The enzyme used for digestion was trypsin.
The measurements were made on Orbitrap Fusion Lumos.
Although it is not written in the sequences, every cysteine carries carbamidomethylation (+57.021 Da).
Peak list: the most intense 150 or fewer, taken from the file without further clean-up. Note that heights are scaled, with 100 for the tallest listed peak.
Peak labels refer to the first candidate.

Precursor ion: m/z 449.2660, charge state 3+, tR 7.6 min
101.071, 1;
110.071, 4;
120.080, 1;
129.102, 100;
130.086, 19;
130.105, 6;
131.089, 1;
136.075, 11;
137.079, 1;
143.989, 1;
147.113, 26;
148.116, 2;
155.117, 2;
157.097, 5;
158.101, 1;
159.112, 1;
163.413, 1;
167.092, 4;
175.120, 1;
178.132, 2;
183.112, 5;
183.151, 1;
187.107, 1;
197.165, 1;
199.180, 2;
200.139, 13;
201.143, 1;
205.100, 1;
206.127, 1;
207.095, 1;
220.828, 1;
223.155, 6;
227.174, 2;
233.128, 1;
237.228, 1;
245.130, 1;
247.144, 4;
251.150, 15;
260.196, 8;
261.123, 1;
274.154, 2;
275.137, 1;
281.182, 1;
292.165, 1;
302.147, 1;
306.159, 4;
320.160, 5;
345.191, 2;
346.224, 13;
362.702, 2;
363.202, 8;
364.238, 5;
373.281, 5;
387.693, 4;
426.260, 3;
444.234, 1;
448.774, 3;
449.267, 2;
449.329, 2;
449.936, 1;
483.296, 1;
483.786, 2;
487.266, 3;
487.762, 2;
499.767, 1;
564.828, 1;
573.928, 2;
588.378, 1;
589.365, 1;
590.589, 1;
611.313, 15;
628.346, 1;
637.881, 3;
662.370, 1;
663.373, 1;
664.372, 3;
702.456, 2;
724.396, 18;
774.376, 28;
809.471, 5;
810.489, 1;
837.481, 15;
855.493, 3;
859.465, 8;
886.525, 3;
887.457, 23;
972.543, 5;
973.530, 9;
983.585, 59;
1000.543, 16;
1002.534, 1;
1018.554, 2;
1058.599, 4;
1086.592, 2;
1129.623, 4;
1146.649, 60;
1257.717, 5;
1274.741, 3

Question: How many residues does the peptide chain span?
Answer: The peptide has 11 residues.

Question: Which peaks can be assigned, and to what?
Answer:
147.113,y1
260.196,y2
373.281,y3
886.525,y7
983.585,y8
1146.649,y9
1274.741,y10
637.881,y10^2
200.139,b2
363.202,b3
1086.592,b9
129.102,y1-H2O
130.086,y1-NH3
483.296,y8-H2O^2
483.786,y8-NH3^2
1129.623,y9-NH3
564.828,y9-H2O^2
1257.717,y10-NH3
183.112,b2-NH3
345.191,b3-H2O
1058.599,a9
449.267,p^3
611.313,PIRED internal
724.396,PIREDL internal
136.075,Imm-Y
130.105,y1-H2O+i
131.089,y1-NH3+i
137.079,Imm-Y+i
148.116,y1+i
201.143,b2+i

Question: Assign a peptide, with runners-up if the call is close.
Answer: AKYPIREDLLK
P(correct): 0.99
Competing matches: none

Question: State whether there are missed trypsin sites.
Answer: After K2 and R6; 2 in total.

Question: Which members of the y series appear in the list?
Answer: y1, y2, y3, y7, y8, y9 and y10.